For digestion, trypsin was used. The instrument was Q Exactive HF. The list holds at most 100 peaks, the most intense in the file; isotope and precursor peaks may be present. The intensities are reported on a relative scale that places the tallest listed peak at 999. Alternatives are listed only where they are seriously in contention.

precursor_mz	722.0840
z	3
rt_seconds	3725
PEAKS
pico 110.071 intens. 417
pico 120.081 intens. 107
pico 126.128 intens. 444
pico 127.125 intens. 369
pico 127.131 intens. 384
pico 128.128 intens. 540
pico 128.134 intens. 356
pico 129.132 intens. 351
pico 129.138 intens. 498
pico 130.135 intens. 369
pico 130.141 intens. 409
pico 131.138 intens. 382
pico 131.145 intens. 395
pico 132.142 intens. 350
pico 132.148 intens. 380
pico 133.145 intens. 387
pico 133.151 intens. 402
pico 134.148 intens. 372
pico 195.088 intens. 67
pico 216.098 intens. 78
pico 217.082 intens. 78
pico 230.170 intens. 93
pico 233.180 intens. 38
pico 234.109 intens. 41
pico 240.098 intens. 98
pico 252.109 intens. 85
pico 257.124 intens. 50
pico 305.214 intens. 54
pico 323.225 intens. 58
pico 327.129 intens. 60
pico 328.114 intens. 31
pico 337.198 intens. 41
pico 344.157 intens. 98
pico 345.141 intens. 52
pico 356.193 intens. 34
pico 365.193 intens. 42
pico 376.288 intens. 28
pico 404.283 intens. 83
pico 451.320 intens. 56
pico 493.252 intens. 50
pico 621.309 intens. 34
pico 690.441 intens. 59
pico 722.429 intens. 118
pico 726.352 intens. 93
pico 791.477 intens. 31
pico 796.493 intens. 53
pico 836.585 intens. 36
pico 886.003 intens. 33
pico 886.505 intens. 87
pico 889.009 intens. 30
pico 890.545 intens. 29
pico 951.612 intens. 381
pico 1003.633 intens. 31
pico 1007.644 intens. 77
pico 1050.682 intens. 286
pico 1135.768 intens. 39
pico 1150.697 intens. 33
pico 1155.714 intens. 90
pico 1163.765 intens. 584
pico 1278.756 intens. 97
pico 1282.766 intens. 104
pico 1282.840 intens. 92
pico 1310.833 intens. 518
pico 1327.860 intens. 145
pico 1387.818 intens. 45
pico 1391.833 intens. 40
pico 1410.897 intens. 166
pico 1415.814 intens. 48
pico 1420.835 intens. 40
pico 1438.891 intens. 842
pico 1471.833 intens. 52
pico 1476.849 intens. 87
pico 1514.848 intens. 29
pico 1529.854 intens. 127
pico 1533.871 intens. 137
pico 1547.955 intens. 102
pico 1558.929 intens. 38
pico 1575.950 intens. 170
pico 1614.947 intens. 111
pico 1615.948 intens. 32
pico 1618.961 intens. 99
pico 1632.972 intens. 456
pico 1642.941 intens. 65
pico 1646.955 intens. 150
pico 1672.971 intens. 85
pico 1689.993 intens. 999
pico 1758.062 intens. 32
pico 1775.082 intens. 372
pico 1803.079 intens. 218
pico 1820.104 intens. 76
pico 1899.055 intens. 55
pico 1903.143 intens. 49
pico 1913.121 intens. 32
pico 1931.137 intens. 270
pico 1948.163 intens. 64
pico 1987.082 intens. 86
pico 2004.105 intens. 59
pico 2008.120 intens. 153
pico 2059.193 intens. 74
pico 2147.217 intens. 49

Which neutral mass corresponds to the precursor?
Take the m/z, subtract 1.00728, multiply what remains by 3, and you get 2163.230 Da.

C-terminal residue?
Serine, written S.

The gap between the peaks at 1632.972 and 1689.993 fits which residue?
Gap 57.021: glycine (G), residue mass 57.021.

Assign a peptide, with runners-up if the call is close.
[TMTpro]-VK[TMTpro]DVLFQHGGIQQS [confident, 99%]

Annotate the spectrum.
y2 +QS = 234.109, y7 = 726.352, b1 +[TMTpro]-V = 404.283, b2 +K[TMTpro] = 836.585, b3 +D = 951.612, b4 +V = 1050.682, b5 +L = 1163.765, b6 +F = 1310.833, b7 +Q = 1438.891, b8 +H = 1575.950, b9 +G = 1632.972, b10 +G = 1689.993, b11 +I = 1803.079, b12 +Q = 1931.137, b13 +Q = 2059.193, y2-H2O = 216.098, y2-NH3 = 217.082, y3-H2O = 344.157, y3-NH3 = 345.141, b8-NH3 = 1558.929, b10-NH3 = 1672.971, b12-H2O = 1913.121, a1 = 376.288, a5 = 1135.768, a6 = 1282.840, a7 = 1410.897, a8 = 1547.955, a11 = 1775.082, a12 = 1903.143, HG internal = 195.088, HGG internal = 252.109, QQ internal = 257.124, GGIQ internal = 356.193, HGGI internal = 365.193, H immonium = 110.071, F immonium = 120.081, tag ion = 305.214, reporter ion = 126.128, reporter ion = 127.125, reporter ion = 127.131, reporter ion = 128.128, reporter ion = 128.134, reporter ion = 129.132, reporter ion = 129.138, reporter ion = 130.135, reporter ion = 130.141, reporter ion = 131.138, reporter ion = 131.145, reporter ion = 132.142, reporter ion = 132.148, reporter ion = 133.145, reporter ion = 133.151, reporter ion = 134.148

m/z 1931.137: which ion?
m/z: 1931.137 | Ion: b12 | Description: the first 12 residues (VKDVLFQHGGIQ), charge 1+

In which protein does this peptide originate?
Phosphopantothenoylcysteine decarboxylase (Ppcdc, A0A8I6A6H7), residues 248 to 261.

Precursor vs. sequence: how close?
+0.2 ppm, based on a calculated m/z of 722.0839.